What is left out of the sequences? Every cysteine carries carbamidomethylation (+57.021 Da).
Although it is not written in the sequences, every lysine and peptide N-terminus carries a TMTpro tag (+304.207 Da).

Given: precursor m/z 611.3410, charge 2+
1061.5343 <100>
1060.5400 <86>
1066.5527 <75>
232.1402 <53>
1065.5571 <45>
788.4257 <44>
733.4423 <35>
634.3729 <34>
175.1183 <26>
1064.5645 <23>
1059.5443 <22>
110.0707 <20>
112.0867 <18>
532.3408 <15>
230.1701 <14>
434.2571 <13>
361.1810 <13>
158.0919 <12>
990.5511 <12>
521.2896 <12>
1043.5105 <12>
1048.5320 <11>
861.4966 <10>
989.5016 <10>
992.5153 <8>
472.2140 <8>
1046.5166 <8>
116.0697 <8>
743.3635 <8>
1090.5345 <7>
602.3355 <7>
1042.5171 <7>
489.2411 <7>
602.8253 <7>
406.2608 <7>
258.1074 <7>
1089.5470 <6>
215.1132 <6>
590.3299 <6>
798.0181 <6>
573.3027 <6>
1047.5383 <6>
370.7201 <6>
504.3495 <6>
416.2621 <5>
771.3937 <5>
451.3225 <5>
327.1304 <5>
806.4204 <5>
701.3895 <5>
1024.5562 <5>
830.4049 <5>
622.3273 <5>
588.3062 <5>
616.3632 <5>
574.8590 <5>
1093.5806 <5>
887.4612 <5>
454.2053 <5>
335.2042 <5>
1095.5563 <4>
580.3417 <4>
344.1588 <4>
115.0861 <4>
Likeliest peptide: ESLVQEGR
Estimated probability: 99%
Mods: only the fixed ones; Matched intensity: 37%; Protein match: Microtubule-associated protein 1A (MAP1A, P78559); Species: Homo sapiens
Matched peaks:
- 112.09: Imm-R-NH3
- 158.09: y1-NH3
- 175.12: y1
- 215.11: y2-NH3
- 232.14: y2
- 344.16: y3-NH3
- 361.18: y3
- 406.26: a1
- 434.26: b1
- 472.21: y4-NH3
- 489.24: y4
- 521.29: b2
- 588.31: y5
- 602.34: precursor-H2O 2+
- 602.83: precursor-NH3 2+
- 616.36: b3-H2O
- 634.37: b3
- 701.39: y6
- 733.44: b4
- 771.39: y7-NH3
- 788.43: y7
- 861.50: b5
- 990.55: b6

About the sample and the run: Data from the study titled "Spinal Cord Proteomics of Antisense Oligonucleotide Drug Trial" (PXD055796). Source species: Homo sapiens. Protease: trypsin. Fragmentation: HCD; instrument: Orbitrap Astral.